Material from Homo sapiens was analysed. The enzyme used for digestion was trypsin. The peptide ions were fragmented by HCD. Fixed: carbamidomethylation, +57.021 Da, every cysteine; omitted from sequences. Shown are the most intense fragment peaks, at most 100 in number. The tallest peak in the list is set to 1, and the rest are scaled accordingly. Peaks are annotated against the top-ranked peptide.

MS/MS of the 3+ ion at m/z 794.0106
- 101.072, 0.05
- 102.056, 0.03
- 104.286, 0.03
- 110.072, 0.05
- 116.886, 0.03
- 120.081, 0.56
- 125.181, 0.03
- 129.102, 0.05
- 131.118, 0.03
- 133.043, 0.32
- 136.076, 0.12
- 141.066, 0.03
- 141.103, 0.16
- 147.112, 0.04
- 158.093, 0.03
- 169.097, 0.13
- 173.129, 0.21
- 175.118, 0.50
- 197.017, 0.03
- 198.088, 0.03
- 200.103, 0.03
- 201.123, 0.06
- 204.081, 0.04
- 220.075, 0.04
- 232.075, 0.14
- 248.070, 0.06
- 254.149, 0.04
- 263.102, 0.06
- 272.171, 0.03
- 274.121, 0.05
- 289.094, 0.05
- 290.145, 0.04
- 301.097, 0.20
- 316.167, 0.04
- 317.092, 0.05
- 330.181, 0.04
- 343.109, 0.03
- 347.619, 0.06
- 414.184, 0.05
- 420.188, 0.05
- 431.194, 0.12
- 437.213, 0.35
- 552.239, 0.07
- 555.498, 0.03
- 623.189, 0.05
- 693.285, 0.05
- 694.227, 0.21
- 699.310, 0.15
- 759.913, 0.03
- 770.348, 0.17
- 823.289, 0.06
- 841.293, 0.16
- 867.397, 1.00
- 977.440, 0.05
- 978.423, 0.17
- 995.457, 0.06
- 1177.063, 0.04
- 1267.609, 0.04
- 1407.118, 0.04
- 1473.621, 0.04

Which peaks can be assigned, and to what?
101.072  Imm-Q
120.081  Imm-F
133.043  a1
141.103  PA-CO internal
158.093  y1-NH3
169.097  PA internal
173.129  SL-CO internal
175.118  y1
200.103  QA internal
201.123  SL internal
204.081  CA-CO internal
220.075  a2
232.075  CA internal
248.070  b2
263.102  FD internal
274.121  LC internal
289.094  CQ internal
290.145  y2
316.167  PAF internal
317.092  b3-H2O
420.188  y3-NH3
431.194  PAFD internal
437.213  y3
552.239  y4
623.189  b5
693.285  PAFDFD internal
694.227  b6
699.310  y5
770.348  y6
823.289  b7-H2O
841.293  b7
867.397  y7
977.440  y8-H2O
978.423  y8-NH3
995.457  y8

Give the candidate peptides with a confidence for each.
CSSCQAFLCASLQPAFDFDR
Conf.: 99%

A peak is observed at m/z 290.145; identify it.
The peak at m/z 290.145 comes from y2, that is, the last 2 residues (DR), charge 1+.

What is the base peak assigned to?
The ion y7 accounts for m/z 867.397: the last 7 residues (PAFDFDR), charge 1+.

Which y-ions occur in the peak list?
y1, y2, y3, y4, y5, y6, y7 and y8.

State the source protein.
Zinc finger C3HC-type protein 1 (ZC3HC1, Q86WB0), residues 117 to 136.